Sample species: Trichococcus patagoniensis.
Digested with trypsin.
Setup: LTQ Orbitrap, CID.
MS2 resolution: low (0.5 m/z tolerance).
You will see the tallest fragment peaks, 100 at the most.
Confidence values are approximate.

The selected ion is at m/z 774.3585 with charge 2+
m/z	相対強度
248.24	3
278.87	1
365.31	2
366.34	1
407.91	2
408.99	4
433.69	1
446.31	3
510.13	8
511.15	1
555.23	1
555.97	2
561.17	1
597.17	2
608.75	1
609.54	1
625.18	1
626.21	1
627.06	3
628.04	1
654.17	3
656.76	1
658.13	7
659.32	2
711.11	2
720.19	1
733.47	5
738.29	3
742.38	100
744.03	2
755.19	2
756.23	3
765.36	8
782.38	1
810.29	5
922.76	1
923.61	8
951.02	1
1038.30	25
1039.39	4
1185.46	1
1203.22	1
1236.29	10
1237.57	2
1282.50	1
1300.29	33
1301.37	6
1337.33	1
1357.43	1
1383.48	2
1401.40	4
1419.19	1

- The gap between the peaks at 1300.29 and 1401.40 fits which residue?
  The distance between the peaks is 101.11, which fits the residue mass of threonine (T), 101.05.

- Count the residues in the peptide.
  Length: 14 residues.

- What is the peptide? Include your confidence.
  {"(-17.03)-QEREAGGVLDM(+15.99)DTK": "99%"}

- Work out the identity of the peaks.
  y2 = 248.24, y4 = 510.13, y4 iso1 = 511.15, b5 = 597.17, b6 = 654.17, y6 = 738.29, precursor-H2O²⁺ = 765.36, b8 = 810.29, b9 = 923.61, b10 = 1038.30, b10 iso1 = 1039.39, b12 = 1300.29, b12 iso1 = 1301.37, b13 = 1401.40

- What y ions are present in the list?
  y2, y4 and y6.

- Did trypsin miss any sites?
  1 missed: after R3.